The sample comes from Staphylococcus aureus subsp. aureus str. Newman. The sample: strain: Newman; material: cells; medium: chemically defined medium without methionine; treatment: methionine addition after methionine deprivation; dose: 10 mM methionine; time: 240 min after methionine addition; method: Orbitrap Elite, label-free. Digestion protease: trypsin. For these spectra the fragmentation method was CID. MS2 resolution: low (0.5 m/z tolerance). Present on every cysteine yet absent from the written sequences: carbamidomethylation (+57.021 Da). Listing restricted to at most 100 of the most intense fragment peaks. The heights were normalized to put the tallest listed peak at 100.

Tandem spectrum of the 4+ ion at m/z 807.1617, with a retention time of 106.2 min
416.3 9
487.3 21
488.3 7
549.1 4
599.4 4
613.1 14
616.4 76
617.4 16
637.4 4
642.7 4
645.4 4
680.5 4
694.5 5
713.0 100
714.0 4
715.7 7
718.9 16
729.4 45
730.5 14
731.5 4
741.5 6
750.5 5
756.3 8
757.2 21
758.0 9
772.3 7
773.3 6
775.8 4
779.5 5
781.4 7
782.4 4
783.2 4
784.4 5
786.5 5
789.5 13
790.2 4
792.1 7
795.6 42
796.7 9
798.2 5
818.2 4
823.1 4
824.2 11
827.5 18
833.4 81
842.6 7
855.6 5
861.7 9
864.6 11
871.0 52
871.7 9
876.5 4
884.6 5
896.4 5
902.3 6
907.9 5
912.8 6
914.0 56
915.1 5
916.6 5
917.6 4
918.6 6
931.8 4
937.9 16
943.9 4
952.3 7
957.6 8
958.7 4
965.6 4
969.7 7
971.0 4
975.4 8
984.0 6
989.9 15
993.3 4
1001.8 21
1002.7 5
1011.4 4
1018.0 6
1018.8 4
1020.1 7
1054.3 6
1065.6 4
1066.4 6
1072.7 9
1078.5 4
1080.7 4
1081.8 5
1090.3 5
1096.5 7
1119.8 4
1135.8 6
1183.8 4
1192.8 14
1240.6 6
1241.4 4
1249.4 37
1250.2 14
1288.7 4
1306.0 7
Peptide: VCLDHMKPDKPFIKDLTDDDLIEAIQR (high, 99%)
Formula: C141H229N37O45S2 | Theoretical neutral mass: 3224.6210 Da | Error: -1.0 ppm | Explained intensity: 54% | Bonds covered: 14 of 26 | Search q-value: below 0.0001 | Source protein: UPF0637 protein NWMN_0972 (NWMN_0972, A6QFW2) | Protein positions: 133-159 | Order taken from the database: V1-C2, L3-M6, P8-D9, P11-L16, T17-D18, Q26-R27
Identified fragments:
416.3	y3+
487.3	y4+
616.4	y5+
729.4	y6+
842.6	y7+
957.6	y8+
1072.7	y9+
1288.7	y11+
1001.8	y17++
824.2	y21+++
989.9	y25+++
756.3	b6+
884.6	b7+
1096.5	b9+
613.1	b10++
718.9	b18+++
757.2	b19+++
1192.8	b20++
795.6	b20+++
1249.4	b21++
833.4	b21+++
871.0	b22+++
914.0	b23+++
975.4	b25+++
617.4	y5+ isotope
730.5	y6+ isotope
958.7	y8+ isotope